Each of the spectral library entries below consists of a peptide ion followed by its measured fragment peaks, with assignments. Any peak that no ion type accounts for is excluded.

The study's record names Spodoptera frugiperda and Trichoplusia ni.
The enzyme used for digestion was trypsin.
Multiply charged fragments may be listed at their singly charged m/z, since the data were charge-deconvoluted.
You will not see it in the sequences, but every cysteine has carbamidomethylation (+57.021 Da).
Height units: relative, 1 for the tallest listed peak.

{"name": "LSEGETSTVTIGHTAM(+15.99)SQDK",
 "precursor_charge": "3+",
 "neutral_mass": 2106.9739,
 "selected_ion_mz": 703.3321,
 "mz": [129.1022,147.1131,173.1288,183.1137,187.0714,189.0866,199.0709,201.1237,217.0824,262.1406,274.1042,288.1191,298.1030,312.1547,316.1138,403.1451,477.2312,495.7211,624.2665,695.3037,732.3525,796.3549,796.8857,869.4142,926.4330,933.4028,989.4501,990.4310,1103.5162,1140.5648,1187.5465,1204.5686,1239.6404,1303.6261,1404.6802,1491.7207,1714.8257,1721.8031,1778.8245,1843.8710,1907.8700],
 "i": [0.041,0.050,0.392,0.193,0.131,0.151,0.080,0.313,0.141,0.107,0.102,0.073,0.041,0.157,0.045,0.089,0.084,0.045,0.116,0.123,0.085,0.168,0.237,0.050,0.458,0.147,0.108,1.000,0.407,0.287,0.043,0.944,0.086,0.196,0.044,0.486,0.180,0.081,0.614,0.071,0.256],
 "annotation": ["y(1)-H2O","y(1)","a(2)","b(2)-H2O","internal-EG","internal-TS","internal-SE-H2O","b(2)","internal-SE","y(2)","internal-SEG","internal-GET","internal-EGE-H2O","b(3)-H2O","internal-EGE","internal-SEGE","y(4)","y(9)²⁺","y(5)","y(6)","y(7)-CH4SO","y(7)","y(15)²⁺","y(8)-CH4SO","y(9)-CH4SO","y(8)","y(19)-NH3²⁺","y(9)","y(10)","y(11)-CH4SO","y(11)-NH3","y(11)","y(12)-CH4SO","y(12)","y(13)","y(14)","y(17)-CH4SO","y(16)","y(17)","y(18)-CH4SO","y(18)"]}
Confidence in the match: confident